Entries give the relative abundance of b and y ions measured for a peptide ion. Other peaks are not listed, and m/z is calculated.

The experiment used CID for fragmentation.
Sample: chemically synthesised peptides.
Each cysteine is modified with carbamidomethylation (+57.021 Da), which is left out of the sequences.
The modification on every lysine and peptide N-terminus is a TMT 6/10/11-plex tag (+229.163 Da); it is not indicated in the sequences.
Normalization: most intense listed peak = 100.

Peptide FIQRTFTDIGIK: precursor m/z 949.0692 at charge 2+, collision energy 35
376.276;19 <y1>
377.239;5 <b1>
489.360;4 <y2>
490.323;3 <b2>
546.381;13 <y3>
618.381;2 <b3>
619.840;11 <b8++>
640.382;1 <y9++>
659.465;85 <y4>
676.382;1 <b9++>
704.893;5 <b10++>
760.954;2 <y11++>
761.435;6 <b11++>
774.482;6 <b4>
875.530;4 <b5>
1022.598;7 <b6>
1123.646;9 <b7>
1238.673;100 <b8>
1279.757;2 <y9>
1351.757;10 <b9>
1407.816;1 <y10>
1408.779;5 <b10>
1520.900;7 <y11>
1521.863;21 <b11>

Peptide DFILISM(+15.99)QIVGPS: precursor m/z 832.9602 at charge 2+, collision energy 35
260.124;11 <y3>
345.197;14 <b1>
359.193;13 <y4>
472.277;5 <y5>
492.266;12 <b2>
600.335;10 <y6>
605.350;33 <b3>
718.434;100 <b4>
747.371;5 <y7>
918.550;7 <b6>
947.487;11 <y9>
1060.571;11 <y10>
1065.585;13 <b7>
1173.655;2 <y11>
1193.644;7 <b8>
1306.728;41 <b9>
1320.723;4 <y12>
1405.796;77 <b10>
1462.818;31 <b11>

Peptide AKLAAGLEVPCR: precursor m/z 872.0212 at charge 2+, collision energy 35
301.207;3 <b1>
335.150;1 <y2>
415.713;2 <y7++>
432.202;23 <y3>
485.826;10 <b6++>
486.750;2 <y9++>
531.271;68 <y4>
542.368;11 <b7++>
606.889;51 <b8++>
656.424;18 <b9++>
658.465;26 <b2>
660.313;7 <y5>
704.950;2 <b10++>
721.921;17 <y11++>
771.549;21 <b3>
773.397;4 <y6>
784.965;6 <b11++>
830.419;19 <y7>
842.586;24 <b4>
901.456;18 <y8>
913.624;19 <b5>
970.645;12 <b6>
972.493;24 <y9>
1083.729;18 <b7>
1085.577;23 <y10>
1212.772;100 <b8>
1311.840;49 <b9>
1442.835;7 <y11>
1568.923;7 <b11>

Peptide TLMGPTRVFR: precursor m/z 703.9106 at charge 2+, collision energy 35
322.187;13 <y2>
331.218;33 <b1>
416.743;13 <y7++>
421.256;20 <y3>
444.302;40 <b2>
493.786;47 <b7++>
538.805;33 <y9++>
543.321;7 <b8++>
575.342;73 <b3>
577.357;27 <y4>
616.855;100 <b9++>
632.364;33 <b4>
678.405;20 <y5>
775.457;13 <y6>
830.464;13 <b6>
832.479;20 <y7>
963.519;20 <y8>
986.565;20 <b7>
1076.603;13 <y9>
1232.702;93 <b9>